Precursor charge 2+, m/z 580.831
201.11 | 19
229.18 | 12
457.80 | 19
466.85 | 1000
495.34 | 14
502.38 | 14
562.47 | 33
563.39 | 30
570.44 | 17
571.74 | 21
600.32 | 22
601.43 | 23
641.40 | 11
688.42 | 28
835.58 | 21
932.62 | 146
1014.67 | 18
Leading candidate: DLPFSVEIIK 0.99
Mods: none
Backbone bonds with an ion: 6 of 9
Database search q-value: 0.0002
Stretches of unproven order: D1-L2, E7-I9
Annotated peaks: 502.38: y4; 601.43: y5; 688.42: y6; 835.58: y7; 932.62: y8; 466.85: y8++; 229.18: b2; 1014.67: b9; 641.40: b6-H2O; 571.74: prec-H2O++

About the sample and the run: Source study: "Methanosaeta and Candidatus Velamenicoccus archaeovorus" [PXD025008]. Enzyme: trypsin. Spectra were recorded on LTQ Orbitrap Velos using CID fragmentation. Fragment m/z values are accurate only to about 0.5.